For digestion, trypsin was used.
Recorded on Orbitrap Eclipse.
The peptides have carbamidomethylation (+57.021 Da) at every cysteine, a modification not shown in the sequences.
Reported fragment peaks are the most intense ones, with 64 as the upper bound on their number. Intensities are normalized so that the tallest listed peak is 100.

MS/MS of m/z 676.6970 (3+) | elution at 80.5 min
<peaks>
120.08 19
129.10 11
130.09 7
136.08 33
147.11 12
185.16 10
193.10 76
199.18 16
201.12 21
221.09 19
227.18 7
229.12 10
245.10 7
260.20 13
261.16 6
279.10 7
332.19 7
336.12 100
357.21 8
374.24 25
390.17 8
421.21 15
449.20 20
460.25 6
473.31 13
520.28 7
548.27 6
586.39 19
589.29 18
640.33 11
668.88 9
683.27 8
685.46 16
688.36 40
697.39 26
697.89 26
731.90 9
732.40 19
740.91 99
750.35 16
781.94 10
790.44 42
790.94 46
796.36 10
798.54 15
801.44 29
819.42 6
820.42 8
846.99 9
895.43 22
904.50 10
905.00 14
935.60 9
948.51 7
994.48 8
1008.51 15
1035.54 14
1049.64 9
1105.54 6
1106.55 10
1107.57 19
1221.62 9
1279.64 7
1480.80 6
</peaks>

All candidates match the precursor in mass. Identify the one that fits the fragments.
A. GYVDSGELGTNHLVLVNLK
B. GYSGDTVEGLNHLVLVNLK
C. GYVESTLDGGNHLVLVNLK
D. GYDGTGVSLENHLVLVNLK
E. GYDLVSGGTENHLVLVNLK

E
Compare the matched b and y ions: 11 for A, 11 for B, 13 for C, 13 for D and 20 for E.

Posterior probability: 0.99
Peak annotations:
129.10,y1-H2O
130.09,y1-NH3
136.08,imm Y
147.11,y1
193.10,a2
201.12,int. DL-CO
221.09,b2
229.12,int. DL
260.20,y2
279.10,int. YD
336.12,b3
357.21,y3-NH3
374.24,y3
421.21,a4
449.20,b4
473.31,y4
520.28,a5
548.27,b5
586.39,y5
668.88,y12++
685.46,y6
697.39,y13++
697.89,y13++ M+1
731.90,y14-H2O++
732.40,y14-NH3++
740.91,y14++
781.94,y15-NH3++
790.44,y15++
790.94,y15++ M+1
798.54,y7
819.42,b16-NH3++
846.99,y16++
904.50,y17++
905.00,y17++ M+1
935.60,y8
1049.64,y9
1480.80,y14